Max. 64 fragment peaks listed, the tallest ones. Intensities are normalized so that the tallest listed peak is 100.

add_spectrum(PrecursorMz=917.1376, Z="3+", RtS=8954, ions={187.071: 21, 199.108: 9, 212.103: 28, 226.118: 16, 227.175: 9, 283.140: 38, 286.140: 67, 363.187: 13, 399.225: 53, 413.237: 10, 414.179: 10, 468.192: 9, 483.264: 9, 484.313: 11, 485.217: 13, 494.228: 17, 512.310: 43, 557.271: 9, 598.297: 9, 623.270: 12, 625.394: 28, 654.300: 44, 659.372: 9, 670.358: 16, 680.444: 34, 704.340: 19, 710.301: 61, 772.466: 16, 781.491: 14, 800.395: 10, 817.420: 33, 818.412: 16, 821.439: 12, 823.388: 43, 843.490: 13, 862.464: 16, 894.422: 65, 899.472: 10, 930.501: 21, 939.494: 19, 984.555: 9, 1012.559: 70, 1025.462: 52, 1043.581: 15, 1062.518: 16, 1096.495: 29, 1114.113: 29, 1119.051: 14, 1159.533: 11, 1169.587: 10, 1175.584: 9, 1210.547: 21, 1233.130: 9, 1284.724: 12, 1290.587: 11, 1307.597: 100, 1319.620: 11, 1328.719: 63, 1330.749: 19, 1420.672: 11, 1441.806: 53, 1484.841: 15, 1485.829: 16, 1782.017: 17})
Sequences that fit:
1) DAVLLLFANKQDLPNAMAISEMTDK isolated at M+1	0.90
Modified residues: none
Intensity explained: 66%
Protein's organism: Homo sapiens
Ion assignments: b2+ 187.071 | internal PN 212.103 | internal LL 227.175 | internal PNA 283.140 | b3+ 286.140 | y3+ 363.187 | b4+ 399.225 | internal PNAM 414.179 | a5+ 484.313 | internal PNAMA 485.217 | y4+ 494.228 | b5+ 512.310 | y5+ 623.270 | b6+ 625.394 | y12++ 654.300 | y6+ 710.301 | b7+ 772.466 | y7+ 823.388 | b8+ 843.490 | b16++ 862.464 | y8+ 894.422 | y9+ 1025.462 | y19++ 1062.518 | y10+ 1096.495 | y20++ 1119.051 | y21++ 1175.584 | y11+ 1210.547 | y12-NH3+ 1290.587 | y12+ 1307.597 | b12+ 1328.719 | y13+ 1420.672 | b13+ 1441.806

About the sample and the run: The material is from Homo sapiens. Sample conditions: run type: fraction series; material: cell lysate tryptic digest; method: 2D SCX-RP UHPLC-MS/MS, long gradients; fraction: SCX 50 mM salt step. Digestion enzyme: trypsin. Fragmentation | HCD.